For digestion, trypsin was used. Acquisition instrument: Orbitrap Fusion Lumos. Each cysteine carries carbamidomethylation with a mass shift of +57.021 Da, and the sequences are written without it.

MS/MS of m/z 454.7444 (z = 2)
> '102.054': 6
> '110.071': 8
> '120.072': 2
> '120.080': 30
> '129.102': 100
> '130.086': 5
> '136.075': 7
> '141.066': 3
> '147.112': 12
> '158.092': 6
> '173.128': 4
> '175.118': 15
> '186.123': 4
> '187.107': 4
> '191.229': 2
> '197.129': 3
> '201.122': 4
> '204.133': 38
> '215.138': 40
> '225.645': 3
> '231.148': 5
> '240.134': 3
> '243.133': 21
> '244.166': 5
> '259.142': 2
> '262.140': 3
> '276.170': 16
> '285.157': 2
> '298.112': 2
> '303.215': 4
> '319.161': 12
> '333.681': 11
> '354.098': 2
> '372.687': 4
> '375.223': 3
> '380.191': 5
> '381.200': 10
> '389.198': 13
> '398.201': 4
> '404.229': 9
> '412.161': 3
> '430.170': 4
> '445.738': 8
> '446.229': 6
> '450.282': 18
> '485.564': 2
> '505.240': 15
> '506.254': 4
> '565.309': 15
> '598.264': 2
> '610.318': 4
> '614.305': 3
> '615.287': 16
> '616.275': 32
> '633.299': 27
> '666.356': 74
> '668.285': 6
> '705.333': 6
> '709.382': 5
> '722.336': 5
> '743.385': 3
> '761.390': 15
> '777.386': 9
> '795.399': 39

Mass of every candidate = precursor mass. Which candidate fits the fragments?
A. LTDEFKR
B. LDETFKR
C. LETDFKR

C

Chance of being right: 99%
Assigned peaks: [(102.054, "imm E"), (120.080, "imm F"), (158.092, "y1-NH3"), (175.118, "y1"), (215.138, "a2"), (243.133, "b2"), (276.170, "int. FK"), (303.215, "y2"), (333.681, "y5++"), (389.198, "y6-H2O++"), (398.201, "y6++"), (445.738, "prec-H2O++"), (446.229, "prec-NH3++"), (450.282, "y3"), (565.309, "y4"), (666.356, "y5"), (777.386, "y6-H2O"), (795.399, "y6")]